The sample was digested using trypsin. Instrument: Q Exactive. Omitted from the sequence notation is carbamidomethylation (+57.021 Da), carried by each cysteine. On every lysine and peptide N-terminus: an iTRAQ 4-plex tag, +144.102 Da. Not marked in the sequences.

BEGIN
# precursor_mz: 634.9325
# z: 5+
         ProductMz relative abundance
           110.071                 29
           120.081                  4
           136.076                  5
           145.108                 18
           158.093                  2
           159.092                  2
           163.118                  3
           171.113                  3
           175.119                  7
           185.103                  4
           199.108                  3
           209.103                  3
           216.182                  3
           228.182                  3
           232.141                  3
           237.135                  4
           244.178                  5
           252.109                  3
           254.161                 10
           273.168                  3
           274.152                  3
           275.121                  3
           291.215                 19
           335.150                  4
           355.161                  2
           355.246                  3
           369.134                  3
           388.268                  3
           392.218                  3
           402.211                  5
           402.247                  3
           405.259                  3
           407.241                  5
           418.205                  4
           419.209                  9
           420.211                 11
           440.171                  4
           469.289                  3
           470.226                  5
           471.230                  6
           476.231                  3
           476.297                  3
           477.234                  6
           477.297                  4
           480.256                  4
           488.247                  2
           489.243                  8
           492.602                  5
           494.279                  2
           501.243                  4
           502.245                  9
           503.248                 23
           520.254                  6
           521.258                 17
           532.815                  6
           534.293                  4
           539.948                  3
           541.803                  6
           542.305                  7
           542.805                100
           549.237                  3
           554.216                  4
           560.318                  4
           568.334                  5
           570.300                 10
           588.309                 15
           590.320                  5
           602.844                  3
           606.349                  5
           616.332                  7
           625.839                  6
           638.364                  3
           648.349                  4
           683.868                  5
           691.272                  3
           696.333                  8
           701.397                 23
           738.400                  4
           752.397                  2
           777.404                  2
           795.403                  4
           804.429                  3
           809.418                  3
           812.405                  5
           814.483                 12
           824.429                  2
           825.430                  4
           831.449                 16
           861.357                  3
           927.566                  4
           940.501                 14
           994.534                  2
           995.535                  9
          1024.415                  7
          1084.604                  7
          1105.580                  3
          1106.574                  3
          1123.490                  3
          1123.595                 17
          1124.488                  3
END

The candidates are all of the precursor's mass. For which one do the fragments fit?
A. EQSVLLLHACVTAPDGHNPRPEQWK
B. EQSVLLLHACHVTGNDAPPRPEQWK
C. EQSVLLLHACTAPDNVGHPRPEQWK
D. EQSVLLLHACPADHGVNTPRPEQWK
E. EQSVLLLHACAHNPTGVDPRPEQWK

The answer is E. Matching the b and y ions to the spectrum gives 17 for A, 16 for B, 16 for C, 16 for D and 20 for E.

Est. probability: 99%
Assigned peaks: 291.215 = y1, 477.297 = y2, 831.449 = y5, 494.279 = y6²⁺, 1084.604 = y7, 542.805 = y7²⁺, 274.152 = b1, 402.211 = b2, 489.243 = b3, 588.309 = b4, 701.397 = b5, 814.483 = b6, 927.566 = b7, 532.815 = b8²⁺, 568.334 = b9²⁺, 648.349 = b10²⁺, 683.868 = b11²⁺, 752.397 = b12²⁺, 809.418 = b13²⁺, 539.948 = b13³⁺, 534.293 = y7-NH3²⁺, 825.430 = y13-H2O²⁺, 471.230 = b3-H2O, 570.300 = b4-H2O, 560.318 = a4, 171.113 = internal PT-CO, 199.108 = internal PT, 209.103 = internal HA, 252.109 = internal HN, 254.161 = internal PR, 355.161 = internal PEQ, 369.134 = internal HAC, 440.171 = internal HACA, 470.226 = internal PTGVD, 480.256 = internal PRPE, 110.071 = Imm-H, 159.092 = Imm-W, 145.108 = cleaved tag